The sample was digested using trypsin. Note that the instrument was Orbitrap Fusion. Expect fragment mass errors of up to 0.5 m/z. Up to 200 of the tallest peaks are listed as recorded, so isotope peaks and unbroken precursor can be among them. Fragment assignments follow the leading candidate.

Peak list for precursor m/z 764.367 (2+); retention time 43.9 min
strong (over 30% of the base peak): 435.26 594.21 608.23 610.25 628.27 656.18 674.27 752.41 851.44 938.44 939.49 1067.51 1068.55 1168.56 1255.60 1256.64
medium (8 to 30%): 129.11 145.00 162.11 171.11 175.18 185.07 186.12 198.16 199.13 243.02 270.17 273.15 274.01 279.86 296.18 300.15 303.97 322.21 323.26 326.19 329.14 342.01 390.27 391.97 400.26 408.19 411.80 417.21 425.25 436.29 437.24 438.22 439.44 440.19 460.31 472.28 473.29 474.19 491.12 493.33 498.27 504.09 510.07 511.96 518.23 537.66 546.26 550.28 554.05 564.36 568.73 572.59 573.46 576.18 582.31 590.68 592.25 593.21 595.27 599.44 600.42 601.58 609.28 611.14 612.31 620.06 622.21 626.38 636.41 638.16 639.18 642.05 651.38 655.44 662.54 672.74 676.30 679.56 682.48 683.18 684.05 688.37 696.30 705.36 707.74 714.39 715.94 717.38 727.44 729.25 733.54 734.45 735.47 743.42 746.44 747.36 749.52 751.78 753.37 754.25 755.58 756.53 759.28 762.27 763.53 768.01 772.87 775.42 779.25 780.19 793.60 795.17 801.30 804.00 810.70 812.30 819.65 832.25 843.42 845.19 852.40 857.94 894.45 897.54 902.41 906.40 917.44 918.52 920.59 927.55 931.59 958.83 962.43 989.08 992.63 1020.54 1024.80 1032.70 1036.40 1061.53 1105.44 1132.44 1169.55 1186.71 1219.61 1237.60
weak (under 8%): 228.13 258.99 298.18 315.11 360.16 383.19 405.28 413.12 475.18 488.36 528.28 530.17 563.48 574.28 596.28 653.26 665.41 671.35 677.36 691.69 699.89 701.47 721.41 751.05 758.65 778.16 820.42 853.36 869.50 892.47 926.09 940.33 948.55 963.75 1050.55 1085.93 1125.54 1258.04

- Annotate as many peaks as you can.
  175.18,y1
322.21,y2
435.26,y3
550.28,y4
651.38,y5
752.41,y6
851.44,y7
938.44,y8
1067.51,y9
1168.56,y10
1255.60,y11
628.27,y11++
145.00,b2
273.15,b3
360.16,b4
1050.55,y9-NH3
759.28,b8-NH3
755.58,precursor-H2O++
436.29,y3 iso1
753.37,y6 iso1
852.40,y7 iso1
939.49,y8 iso1
1068.55,y9 iso1
1169.55,y10 iso1
1256.64,y11 iso1

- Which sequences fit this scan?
  1. SGQSTESVTTDLFR [99%]

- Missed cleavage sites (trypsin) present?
  The peptide contains none.